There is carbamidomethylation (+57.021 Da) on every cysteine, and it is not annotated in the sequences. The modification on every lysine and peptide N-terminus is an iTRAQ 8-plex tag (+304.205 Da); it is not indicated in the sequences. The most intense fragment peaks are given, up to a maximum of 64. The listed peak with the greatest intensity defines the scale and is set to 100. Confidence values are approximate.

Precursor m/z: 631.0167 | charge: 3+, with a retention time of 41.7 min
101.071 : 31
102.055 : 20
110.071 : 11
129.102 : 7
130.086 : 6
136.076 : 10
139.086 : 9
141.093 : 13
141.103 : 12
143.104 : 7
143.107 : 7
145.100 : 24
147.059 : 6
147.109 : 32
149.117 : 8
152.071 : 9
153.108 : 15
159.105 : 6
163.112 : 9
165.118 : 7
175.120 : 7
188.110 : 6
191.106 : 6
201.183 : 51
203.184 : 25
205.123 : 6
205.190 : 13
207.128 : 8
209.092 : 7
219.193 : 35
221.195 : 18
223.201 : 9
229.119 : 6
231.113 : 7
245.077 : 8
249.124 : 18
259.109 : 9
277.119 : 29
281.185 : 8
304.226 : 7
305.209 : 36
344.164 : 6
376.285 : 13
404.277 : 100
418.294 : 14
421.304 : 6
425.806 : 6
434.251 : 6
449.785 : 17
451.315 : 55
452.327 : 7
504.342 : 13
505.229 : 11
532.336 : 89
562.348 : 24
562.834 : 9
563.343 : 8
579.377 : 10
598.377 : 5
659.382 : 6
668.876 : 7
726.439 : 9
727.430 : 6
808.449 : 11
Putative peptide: VQP(+15.99)YLDEFQK
How sure: 0.75
Neutral mass: 1890.028 Da
Peak annotations: 101.071 (imm Q) | 102.055 (imm E) | 136.076 (imm Y) | 305.209 (intact tag) | 376.285 (a1) | 404.277 (b1) | 451.315 (y1) | 504.342 (a2) | 505.229 (internal P(+15.99)YLD) | 532.336 (b2) | 562.348 (y2-NH3) | 579.377 (y2) | 726.439 (y3) | 808.449 (b4)

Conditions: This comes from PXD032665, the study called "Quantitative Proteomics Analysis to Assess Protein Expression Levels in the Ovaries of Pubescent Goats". The sample is from Capra hircus. Sample conditions: strain: Anhui white goat; material: ovary; itraq mix: prepubertal and pubertal ovaries. Peptides were generated by digestion with trypsin. The peptides were measured on Q Exactive HF.